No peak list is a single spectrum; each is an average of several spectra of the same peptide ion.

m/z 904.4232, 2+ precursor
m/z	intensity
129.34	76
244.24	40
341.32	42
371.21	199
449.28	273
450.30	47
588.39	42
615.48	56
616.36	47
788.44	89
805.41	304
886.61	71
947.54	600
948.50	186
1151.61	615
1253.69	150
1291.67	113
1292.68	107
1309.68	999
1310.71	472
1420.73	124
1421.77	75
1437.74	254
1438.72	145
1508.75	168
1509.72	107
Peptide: DAIAQGTGFAANLEC[+57.0215]NR
Estimated probability: 90%
Mods: carbamidomethylation on C15; Calculated mass: 1806.8319 Da; Backbone bonds with an ion: 7 of 16
Fragment annotation:
129.34	76	?
244.24	40	?
341.32	42	?
371.21	199	b4
449.28	273	y3
450.30	47	y3 isotope
588.39	42	?
615.48	56	?
616.36	47	?
788.44	89	y6-NH3
805.41	304	y6
886.61	71	?
947.54	600	y8
948.50	186	y8 isotope
1151.61	615	y10
1253.69	150	?
1291.67	113	y12-H2O
1292.68	107	?
1309.68	999	y12
1310.71	472	y12 isotope
1420.73	124	y13-NH3
1421.77	75	y13-NH3 isotope
1437.74	254	y13
1438.72	145	y13 isotope
1508.75	168	y14
1509.72	107	y14 isotope

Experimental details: The sample analysed here came from Zea mays. The fragmentation method was HCD. Expect fragment mass errors of up to 0.5 m/z.